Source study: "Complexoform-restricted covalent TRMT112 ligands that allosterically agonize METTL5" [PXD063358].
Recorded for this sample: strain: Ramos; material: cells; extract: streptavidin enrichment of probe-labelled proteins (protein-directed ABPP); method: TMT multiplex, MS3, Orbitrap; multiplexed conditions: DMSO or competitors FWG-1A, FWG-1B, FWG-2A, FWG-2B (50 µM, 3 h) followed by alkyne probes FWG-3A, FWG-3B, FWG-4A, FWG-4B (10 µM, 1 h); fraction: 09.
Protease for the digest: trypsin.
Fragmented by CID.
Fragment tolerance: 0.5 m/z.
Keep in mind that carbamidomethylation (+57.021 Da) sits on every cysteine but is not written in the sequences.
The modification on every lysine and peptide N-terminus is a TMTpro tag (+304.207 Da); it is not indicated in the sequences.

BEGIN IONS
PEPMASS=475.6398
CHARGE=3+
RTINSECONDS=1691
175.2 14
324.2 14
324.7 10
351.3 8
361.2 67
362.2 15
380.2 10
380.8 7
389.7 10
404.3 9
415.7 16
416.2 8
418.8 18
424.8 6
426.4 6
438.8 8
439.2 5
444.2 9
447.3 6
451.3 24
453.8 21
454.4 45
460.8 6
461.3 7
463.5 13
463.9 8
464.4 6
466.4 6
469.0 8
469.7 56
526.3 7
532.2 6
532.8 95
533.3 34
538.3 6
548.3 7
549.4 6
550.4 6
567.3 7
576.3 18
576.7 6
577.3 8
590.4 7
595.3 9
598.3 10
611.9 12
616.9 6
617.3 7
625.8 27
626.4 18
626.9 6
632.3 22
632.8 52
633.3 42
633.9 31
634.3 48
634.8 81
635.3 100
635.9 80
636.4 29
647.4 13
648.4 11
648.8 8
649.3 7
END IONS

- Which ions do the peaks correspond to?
  175.2  y1+
361.2  y3+
404.3  b1+
418.8  b2++
532.8  b4++
576.3  b5++
625.8  b6++
469.7  precursor-H2O+++
362.2  y3+ iso1

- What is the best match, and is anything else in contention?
  VKLDSVR
Match probability: 90%

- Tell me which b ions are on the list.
  b1, b2, b4, b5 and b6.

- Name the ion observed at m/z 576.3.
  Ion b5++ is the peak at m/z 576.3: the first 5 residues (VKLDS), charge 2+.

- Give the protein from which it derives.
  Myc proto-oncogene protein (MYC, P01106), residues 340 to 346.

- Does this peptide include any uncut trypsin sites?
  1 altogether: after K2.